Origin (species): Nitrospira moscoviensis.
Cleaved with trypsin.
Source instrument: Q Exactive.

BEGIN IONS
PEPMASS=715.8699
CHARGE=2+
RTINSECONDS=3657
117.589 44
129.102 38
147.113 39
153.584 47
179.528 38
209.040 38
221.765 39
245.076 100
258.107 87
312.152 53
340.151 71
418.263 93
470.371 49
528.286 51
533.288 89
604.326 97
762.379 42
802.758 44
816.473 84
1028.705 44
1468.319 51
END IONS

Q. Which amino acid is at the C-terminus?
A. Lysine, i.e. K.

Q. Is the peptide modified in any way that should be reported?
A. Yes (deamidation on N9).

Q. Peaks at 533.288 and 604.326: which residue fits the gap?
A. The interval measures 71.038 and matches alanine (A), residue mass 71.037.

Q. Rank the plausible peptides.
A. EDIQEVIAN(+0.98)SLAK
ID confidence: firm, 99%

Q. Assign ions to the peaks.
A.
129.102,y1-H2O
147.113,y1
245.076,b2
258.107,internal QE
340.151,b3-H2O
418.263,y4
528.286,y10-H2O 2+
533.288,y5
604.326,y6
816.473,y8

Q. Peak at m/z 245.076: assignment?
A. Peak at m/z 245.076, assigned b2: the first 2 residues (ED), charge 1+.